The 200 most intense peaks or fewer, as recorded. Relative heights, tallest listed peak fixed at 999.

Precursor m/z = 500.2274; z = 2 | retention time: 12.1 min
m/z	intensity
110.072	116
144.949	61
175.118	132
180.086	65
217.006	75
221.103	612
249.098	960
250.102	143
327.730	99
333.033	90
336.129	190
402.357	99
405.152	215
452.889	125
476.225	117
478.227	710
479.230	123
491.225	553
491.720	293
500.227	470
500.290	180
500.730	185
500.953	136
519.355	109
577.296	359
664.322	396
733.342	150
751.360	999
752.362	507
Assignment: [-17.0265]-QHSSVSSER, very strong
Modifications: cyclisation to pyroglutamate on the N-terminus; Elemental formula: C39H62N14O17; Mass error: -1.5 ppm; Bond coverage: 5 of 8; Organism: Homo sapiens; Order not shown by the fragments: Q1-H2, S6-E8
What each peak is: 175.118 = y1; 478.227 = y4; 577.296 = y5; 664.322 = y6; 751.360 = y7; 249.098 = b2; 336.129 = b3; 733.342 = y7-18; 405.152 = b4-18; 221.103 = a2; 491.225 = prec-18^2; 491.720 = prec-17^2; 500.227 = prec^2; 110.072 = imm H; 250.102 = b2 13C; 479.230 = y4 13C; 500.730 = prec^2 13C; 752.362 = y7 13C

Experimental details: The analysed material came from Homo sapiens. The digest was prepared with trypsin. Fragmentation technique: HCD.